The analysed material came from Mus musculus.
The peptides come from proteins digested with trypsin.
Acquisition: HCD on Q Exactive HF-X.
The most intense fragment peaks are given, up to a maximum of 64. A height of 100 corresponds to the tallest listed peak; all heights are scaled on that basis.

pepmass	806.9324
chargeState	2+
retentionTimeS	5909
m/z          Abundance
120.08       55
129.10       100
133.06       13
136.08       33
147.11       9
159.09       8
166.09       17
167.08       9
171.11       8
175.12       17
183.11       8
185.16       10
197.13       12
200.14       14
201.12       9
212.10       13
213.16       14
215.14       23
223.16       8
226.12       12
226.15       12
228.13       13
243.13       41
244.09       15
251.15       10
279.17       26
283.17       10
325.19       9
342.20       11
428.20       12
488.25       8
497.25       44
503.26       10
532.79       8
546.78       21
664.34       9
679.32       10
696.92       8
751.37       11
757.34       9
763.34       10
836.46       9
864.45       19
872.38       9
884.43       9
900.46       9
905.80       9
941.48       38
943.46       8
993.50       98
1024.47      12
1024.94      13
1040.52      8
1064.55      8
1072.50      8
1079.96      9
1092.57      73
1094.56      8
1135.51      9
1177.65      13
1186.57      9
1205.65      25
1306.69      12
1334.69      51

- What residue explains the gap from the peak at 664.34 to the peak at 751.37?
  Delta = 87.03; match: serine (S) (residue mass 87.03).

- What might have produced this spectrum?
  SSRGLYSIEVLELF, probability 99%

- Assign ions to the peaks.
  120.08 is immonium F, 136.08 is immonium Y, 166.09 is y1, 171.11 is int. GL, 183.11 is int. SI-H2O, 185.16 is int. VL-CO, 201.12 is int. SI, 213.16 is int. VL, 215.14 is int. IE-CO, 243.13 is int. IE, 279.17 is y2, 342.20 is int. IEV, 488.25 is b9-H2O++, 497.25 is b9++, 546.78 is b10++, 664.34 is b6, 751.37 is b7, 836.46 is a8, 864.45 is b8, 993.50 is b9, 1092.57 is b10, 1177.65 is a11, 1205.65 is b11, 1306.69 is a12, 1334.69 is b12

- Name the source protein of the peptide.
  Nucleolar protein 11 (Nol11, Q8BJW5), residues 710 to 723.

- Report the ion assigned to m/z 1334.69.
  The peak at m/z 1334.69 belongs to b12, i.e. the first 12 residues (SSRGLYSIEVLE), charge 1+.

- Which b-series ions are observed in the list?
  b6, b7, b8, b9, b10, b11 and b12.